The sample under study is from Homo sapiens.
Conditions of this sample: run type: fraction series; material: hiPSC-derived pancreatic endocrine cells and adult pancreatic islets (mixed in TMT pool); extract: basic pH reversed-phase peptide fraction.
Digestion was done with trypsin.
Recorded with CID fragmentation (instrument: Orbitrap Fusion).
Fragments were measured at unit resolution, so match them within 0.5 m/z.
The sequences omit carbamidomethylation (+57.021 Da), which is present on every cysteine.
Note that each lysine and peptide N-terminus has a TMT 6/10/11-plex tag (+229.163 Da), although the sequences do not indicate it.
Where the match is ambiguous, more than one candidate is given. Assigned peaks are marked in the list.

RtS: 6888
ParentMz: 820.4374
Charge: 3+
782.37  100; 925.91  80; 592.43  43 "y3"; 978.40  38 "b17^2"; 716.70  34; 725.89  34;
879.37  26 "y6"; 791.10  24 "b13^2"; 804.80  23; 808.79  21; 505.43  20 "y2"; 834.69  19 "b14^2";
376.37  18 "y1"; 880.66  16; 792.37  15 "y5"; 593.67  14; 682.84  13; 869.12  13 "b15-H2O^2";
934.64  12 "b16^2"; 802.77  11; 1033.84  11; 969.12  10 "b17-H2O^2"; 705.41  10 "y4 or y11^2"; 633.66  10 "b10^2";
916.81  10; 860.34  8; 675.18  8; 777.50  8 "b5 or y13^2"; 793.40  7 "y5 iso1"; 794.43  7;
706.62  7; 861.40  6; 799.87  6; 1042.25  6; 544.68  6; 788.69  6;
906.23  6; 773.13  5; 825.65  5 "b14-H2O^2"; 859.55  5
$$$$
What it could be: {"SLAFEEGSQSTTISSLSEK": "strong, 90%"}
Modified residues: only the fixed ones
Monoisotopic mass: 2458.2845 Da
Error: +2.4 ppm
Matched intensity: 39%
Backbone bonds with an ion: 6 of 18
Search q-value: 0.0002
Precursor neutral mass: 2458.290 Da
Order not fixed by the main ion series: S1-S10, T11-I13, S15-L16